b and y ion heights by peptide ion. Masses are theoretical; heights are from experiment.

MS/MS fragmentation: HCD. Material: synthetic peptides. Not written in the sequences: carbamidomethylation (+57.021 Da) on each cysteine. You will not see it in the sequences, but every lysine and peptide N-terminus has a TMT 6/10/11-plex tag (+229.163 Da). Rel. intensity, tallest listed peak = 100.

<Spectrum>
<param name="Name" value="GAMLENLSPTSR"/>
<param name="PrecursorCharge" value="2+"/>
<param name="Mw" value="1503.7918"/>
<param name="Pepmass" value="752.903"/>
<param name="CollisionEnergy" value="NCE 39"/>
<masses>175.119 262.151 287.192 358.229 460.251 489.269 547.283 602.353 660.367 731.396 774.410 845.439 903.453 958.523 1016.537 1045.555 1147.578 1218.615</masses>
<heights>70.0 16.7 40.0 60.0 40.0 80.0 23.3 56.7 16.7 86.7 46.7 100.0 23.3 33.3 20.0 36.7 16.7 13.3</heights>
<assignment>"y1" "y2" "b1" "b2" "y4" "b3" "y5" "b4" "y6" "b5" "y7" "b6" "y8" "b7" "y9" "b8" "y10" "y11"</assignment>
</Spectrum>

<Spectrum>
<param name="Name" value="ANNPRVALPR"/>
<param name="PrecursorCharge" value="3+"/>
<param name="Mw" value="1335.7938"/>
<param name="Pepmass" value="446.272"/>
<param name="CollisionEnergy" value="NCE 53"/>
<masses>175.119 272.172 301.207 385.256 391.727 404.761 415.250 441.261 456.293 476.780 529.293 555.361 626.346 881.515</masses>
<heights>100.0 55.7 71.1 9.3 50.5 3.1 81.4 5.2 40.2 4.1 58.7 37.1 9.3 4.1</heights>
<assignment>"y1" "y2" "b1" "y3" "b5^2" "y7^2" "b2" "b6^2" "y4" "b7^2" "b3" "y5" "b4" "b6"</assignment>
</Spectrum>

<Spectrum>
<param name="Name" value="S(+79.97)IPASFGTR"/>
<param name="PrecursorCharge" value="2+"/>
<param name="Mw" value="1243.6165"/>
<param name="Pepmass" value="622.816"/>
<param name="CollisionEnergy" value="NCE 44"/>
<masses>175.119 276.167 333.188 368.193 397.169 480.257 510.253 567.289 638.326 678.343 735.378 765.375 848.462</masses>
<heights>100.0 10.0 14.0 6.0 36.0 11.0 4.0 13.0 10.0 4.0 62.0 1.0 12.0</heights>
<assignment>"y1" "y2" "y3" "y7^2" "b1" "y4" "b2" "y5" "y6" "b4" "y7" "b5" "y8"</assignment>
</Spectrum>

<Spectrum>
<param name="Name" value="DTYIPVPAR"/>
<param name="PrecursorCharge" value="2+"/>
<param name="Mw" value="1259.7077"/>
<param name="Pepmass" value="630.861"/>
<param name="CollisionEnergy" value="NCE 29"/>
<masses>175.119 246.156 343.209 345.197 442.277 446.245 539.330 609.308 652.414 722.392 815.477 819.445 916.525 918.513 1086.603</masses>
<heights>100.0 2.0 31.6 57.1 3.1 21.4 58.2 55.1 11.2 72.5 9.2 7.1 21.4 33.7 7.1</heights>
<assignment>"y1" "y2" "y3" "b1" "y4" "b2" "y5" "b3" "y6" "b4" "y7" "b5" "y8" "b6" "b8"</assignment>
</Spectrum>

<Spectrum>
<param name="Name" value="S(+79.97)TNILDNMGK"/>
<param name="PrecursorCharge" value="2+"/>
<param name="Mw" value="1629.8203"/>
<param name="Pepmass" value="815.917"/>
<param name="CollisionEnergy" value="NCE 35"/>
<masses>376.276 397.169 433.297 564.338 612.259 678.381 725.343 793.408 838.427 906.492 953.454 1019.576 1133.619 1234.666</masses>
<heights>66.0 24.0 63.0 39.0 10.0 100.0 17.0 57.0 8.0 55.0 13.0 16.0 8.0 10.0</heights>
<assignment>"y1" "b1" "y2" "y3" "b3" "y4" "b4" "y5" "b5" "y6" "b6" "y7" "y8" "y9"</assignment>
</Spectrum>

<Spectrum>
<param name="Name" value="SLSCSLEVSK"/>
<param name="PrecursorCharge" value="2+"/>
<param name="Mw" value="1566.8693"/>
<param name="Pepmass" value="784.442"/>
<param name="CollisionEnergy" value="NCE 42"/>
<masses>317.202 376.276 430.286 463.308 517.318 562.376 677.349 691.419 764.381 804.503 877.465 891.535 1006.508 1105.576 1138.598</masses>
<heights>100.0 89.0 38.0 63.0 41.0 37.0 31.0 22.0 45.0 10.0 28.0 9.0 44.0 7.0 5.0</heights>
<assignment>"b1" "y1" "b2" "y2" "b3" "y3" "b4" "y4" "b5" "y5" "b6" "y6" "b7" "b8" "y8"</assignment>
</Spectrum>

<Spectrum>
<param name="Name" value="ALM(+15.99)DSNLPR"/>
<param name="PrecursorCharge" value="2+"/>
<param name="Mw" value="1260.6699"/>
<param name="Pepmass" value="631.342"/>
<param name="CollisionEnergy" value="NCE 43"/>
<masses>175.119 272.172 301.207 385.256 414.291 499.299 561.327 586.331 676.354 701.358 877.429</masses>
<heights>31.0 42.0 61.0 8.0 38.0 10.0 4.0 100.0 8.0 12.0 6.0</heights>
<assignment>"y1" "y2" "b1" "y3" "b2" "y4" "b3" "y5" "b4" "y6" "b6"</assignment>
</Spectrum>

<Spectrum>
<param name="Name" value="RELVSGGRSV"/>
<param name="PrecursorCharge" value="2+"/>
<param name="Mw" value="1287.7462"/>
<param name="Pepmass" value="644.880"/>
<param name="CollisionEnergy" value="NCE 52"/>
<masses>118.086 205.118 361.219 386.271 407.753 418.241 475.262 515.314 542.825 562.294 628.398 661.363 774.447 871.520 903.489 928.541</masses>
<heights>85.7 92.9 25.0 100.0 21.4 14.3 35.7 46.4 21.4 82.1 46.4 28.6 39.3 21.4 28.6 82.1</heights>
<assignment>"y1" "y2" "y3" "b1" "b5^2" "y4" "y5" "b2" "b8^2" "y6" "b3" "y7" "y8" "b6" "y9" "b7"</assignment>
</Spectrum>

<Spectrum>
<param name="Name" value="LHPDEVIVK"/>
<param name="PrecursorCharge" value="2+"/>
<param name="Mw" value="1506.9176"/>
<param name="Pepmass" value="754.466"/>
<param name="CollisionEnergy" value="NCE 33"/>
<masses>343.254 376.276 411.221 460.756 475.344 480.313 514.813 577.366 583.343 588.428 687.497 692.393 816.539 821.435 920.504 931.566 1028.619 1033.588 1165.678</masses>
<heights>64.0 72.0 2.0 2.0 28.0 100.0 7.0 1.0 26.0 16.0 9.0 19.0 16.0 6.0 7.0 5.0 63.0 7.0 11.0</heights>
<assignment>"b1" "y1" "b5^2" "b6^2" "y2" "b2" "y7^2" "b3" "y8^2" "y3" "y4" "b4" "y5" "b5" "b6" "y6" "y7" "b7" "y8"</assignment>
</Spectrum>